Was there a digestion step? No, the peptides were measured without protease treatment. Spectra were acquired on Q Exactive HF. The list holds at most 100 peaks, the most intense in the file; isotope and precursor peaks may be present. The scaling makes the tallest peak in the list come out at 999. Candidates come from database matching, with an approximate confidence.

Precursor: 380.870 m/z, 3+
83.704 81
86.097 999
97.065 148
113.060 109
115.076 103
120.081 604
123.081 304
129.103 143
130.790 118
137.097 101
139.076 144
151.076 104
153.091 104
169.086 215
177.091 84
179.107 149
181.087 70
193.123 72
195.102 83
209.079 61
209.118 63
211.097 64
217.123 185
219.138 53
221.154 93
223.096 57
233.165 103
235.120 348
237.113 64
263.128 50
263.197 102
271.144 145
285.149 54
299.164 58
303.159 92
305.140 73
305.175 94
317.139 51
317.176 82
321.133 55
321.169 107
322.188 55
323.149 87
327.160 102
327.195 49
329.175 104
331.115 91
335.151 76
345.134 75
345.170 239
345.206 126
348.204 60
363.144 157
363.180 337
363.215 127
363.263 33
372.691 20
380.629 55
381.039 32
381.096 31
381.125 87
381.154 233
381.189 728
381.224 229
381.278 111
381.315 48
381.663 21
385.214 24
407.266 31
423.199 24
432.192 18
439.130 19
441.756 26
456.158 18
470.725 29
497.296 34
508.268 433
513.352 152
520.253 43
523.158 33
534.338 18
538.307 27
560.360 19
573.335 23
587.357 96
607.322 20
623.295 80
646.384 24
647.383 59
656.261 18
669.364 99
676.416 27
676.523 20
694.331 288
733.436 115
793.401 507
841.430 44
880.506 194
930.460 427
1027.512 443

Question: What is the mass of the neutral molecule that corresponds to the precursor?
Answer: First m/z − 1.00728, then × 3: 1139.588 Da.

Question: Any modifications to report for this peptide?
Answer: Negative.

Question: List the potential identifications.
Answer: LPHVADFRW
Match confidence: 0.99

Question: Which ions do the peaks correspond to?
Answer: 86.097 [imm L/I], 120.081 [imm F], 317.176 [b6++], 348.204 [b3], 423.199 [internal HVAD], 508.268 [y3], 520.253 [internal PHVAD], 623.295 [y4], 694.331 [y5], 793.401 [y6], 930.460 [y7], 1027.512 [y8]

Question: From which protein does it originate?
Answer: COMM domain-containing protein 5 (COMMD5, Q9GZQ3), residues 149 to 157.

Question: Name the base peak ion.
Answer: Peak m/z 86.097 -> imm L/I: the immonium ion of leucine or isoleucine.

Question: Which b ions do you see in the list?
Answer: b3 and b6.

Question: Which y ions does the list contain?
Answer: y3, y4, y5, y6, y7 and y8.